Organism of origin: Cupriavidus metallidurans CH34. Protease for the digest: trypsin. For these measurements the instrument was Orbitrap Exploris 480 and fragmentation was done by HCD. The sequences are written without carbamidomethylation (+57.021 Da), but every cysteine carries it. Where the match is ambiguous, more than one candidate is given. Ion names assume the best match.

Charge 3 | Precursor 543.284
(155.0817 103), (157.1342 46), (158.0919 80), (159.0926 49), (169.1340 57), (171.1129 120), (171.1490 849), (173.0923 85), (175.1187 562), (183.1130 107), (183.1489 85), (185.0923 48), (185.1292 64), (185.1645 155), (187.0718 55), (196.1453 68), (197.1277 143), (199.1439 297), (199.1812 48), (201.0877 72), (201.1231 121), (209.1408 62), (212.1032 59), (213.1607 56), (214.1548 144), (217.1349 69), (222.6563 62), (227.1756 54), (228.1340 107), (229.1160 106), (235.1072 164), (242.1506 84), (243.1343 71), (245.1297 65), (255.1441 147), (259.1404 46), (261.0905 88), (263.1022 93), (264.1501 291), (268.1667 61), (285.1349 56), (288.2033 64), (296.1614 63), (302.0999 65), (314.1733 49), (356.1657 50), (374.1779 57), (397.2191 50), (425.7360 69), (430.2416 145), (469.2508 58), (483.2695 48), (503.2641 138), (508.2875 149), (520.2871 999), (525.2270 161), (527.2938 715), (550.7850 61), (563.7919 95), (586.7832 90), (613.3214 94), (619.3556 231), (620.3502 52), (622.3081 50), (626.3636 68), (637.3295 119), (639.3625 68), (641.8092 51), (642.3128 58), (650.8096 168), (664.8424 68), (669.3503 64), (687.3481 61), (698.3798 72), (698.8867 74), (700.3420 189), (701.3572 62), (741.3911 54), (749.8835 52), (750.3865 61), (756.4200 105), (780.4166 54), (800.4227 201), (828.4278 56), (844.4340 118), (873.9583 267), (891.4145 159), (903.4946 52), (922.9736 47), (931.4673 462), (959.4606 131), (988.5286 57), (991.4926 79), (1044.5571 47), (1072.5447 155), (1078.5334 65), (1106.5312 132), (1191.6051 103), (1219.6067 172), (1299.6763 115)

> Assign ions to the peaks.
175.1187: y1 +R, 430.2416: y4 +GTP, 527.2938: y5 +P, 264.1501: y5^2, 626.3636: y6 +V, 741.3911: y7 +D, 828.4278: y8 +S, 261.0905: b2 +EM, 374.1779: b3 +L, 800.4227: b7, 158.0919: y1-NH3, 255.1441: y2-NH3, 356.1657: b3-H2O, 469.2508: b4-H2O, 296.1614: int. LEA-H2O, 314.1733: int. LEA

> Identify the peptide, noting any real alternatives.
EMLLEALSDVPGTPR
Assignment confidence: confident